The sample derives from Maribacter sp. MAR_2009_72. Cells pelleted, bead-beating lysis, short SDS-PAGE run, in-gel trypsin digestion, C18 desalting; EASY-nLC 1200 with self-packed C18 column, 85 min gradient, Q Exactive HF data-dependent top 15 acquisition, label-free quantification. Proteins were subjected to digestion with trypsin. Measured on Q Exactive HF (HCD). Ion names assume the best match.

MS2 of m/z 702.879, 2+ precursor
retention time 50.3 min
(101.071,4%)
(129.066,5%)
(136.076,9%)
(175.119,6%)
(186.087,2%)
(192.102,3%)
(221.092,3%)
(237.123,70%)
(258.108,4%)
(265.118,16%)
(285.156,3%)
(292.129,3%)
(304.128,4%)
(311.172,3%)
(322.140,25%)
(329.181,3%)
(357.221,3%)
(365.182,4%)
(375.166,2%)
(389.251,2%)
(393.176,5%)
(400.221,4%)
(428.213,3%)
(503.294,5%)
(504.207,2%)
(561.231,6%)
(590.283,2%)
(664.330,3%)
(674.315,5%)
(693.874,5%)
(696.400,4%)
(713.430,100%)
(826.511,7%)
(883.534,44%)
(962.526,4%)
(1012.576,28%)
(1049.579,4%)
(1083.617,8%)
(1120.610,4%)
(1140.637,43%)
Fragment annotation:
  175.119 y1 +R
  389.251 y3 +TL
  503.294 y4 +N
  713.430 y6 +PI
  357.221 y6²⁺
  826.511 y7 +L
  883.534 y8 +G
  1012.576 y9 +E
  1083.617 y10 +A
  1140.637 y11 +G
  265.118 b2 +TY
  322.140 b3 +G
  393.176 b4 +A
  696.400 y6-NH3
  304.128 b3-H2O
  375.166 b4-H2O
  504.207 b5-H2O
  561.231 b6-H2O
  674.315 b7-H2O
  237.123 a2
  365.182 a4
  693.874 precursor-H2O²⁺
  101.071 GA-CO internal
  129.066 GA internal
  221.092 YG internal
  258.108 GAE internal
  292.129 YGA internal
  311.172 INT-H2O internal
  329.181 INT internal
  136.076 immonium Y
Likeliest peptide: TYGAEGLPINTLR
Confidence: firm, 99%
Explained intensity: 93%
Stretches of unproven order: T1-Y2, P8-I9, T11-L12